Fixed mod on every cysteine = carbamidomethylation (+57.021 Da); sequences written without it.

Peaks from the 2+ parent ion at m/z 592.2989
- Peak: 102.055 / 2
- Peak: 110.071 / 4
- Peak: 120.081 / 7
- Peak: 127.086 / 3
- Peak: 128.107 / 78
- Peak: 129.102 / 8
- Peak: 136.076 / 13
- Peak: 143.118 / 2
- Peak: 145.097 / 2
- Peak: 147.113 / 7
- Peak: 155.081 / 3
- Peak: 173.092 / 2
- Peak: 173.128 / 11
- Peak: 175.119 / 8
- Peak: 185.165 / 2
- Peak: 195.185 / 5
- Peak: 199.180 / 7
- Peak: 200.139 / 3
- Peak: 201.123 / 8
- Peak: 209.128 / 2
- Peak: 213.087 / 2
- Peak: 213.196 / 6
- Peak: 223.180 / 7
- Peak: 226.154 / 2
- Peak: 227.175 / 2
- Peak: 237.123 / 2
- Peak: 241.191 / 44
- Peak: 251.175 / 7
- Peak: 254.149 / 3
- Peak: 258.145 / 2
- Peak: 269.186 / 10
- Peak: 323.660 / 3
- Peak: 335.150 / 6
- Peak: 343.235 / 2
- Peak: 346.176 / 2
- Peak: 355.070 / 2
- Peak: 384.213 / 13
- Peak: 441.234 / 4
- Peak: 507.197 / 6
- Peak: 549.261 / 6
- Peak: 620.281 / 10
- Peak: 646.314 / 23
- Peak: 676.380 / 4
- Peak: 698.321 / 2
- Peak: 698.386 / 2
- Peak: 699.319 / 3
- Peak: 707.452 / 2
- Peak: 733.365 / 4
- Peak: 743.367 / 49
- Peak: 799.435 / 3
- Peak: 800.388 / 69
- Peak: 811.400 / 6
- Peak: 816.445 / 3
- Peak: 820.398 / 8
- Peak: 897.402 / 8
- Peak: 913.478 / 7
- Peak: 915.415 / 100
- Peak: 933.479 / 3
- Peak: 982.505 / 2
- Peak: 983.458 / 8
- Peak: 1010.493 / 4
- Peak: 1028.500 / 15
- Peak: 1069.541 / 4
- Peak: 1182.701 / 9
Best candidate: (ac)-ILDGPPGTSER - 85%
Chemical formula: C50H82N14O19
Monoisotopic mass: 1182.5881 Da
Error: -4.1 ppm
Explained intensity: 68%
Cleavages seen: 7 of 10
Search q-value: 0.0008
Precursor neutral mass: 1182.583 Da
Order not shown by the fragments: G7-E10
Labelled peaks: y1 = 175.119 | y5 = 549.261 | y6 = 646.314 | y6++ = 323.660 | y7 = 743.367 | y8 = 800.388 | y9 = 915.415 | y10 = 1028.500 | b2 = 269.186 | b3 = 384.213 | b4 = 441.234 | y9-H2O = 897.402 | y10-H2O = 1010.493 | b2-H2O = 251.175 | a1 = 128.107 | a2 = 241.191 | internal GP-CO = 127.086 | internal GP = 155.081 | imm(E) = 102.055

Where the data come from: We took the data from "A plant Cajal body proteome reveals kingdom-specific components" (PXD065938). The analysed material came from Nicotiana benthamiana. The study isolates plant Cajal bodies from Nicotiana benthamiana leaves by fluorescence-activated nuclei and particle sorting of coilin-GFP-labelled particles and profiles them by label-free proteomics against nuclear input and negative-control samples. TurboID proximity labelling with Cajal body proteins as baits, against free TurboID, complements the isolated proteome. The deposited runs are search-engine peak list partitions, each pooling spectra from all samples of one experiment. Recorded for this sample: material: leaf nuclear fractions and isolated Cajal bodies; extract: fluorescence-activated sorted nuclei and particles, crosslink reversed; method: label-free, Orbitrap Exploris 480, top20 HCD; pooled peak list. The proteins were cleaved with trypsin. Processing: isotope clusters collapsed and converted to charge 1; other peaks left as measured.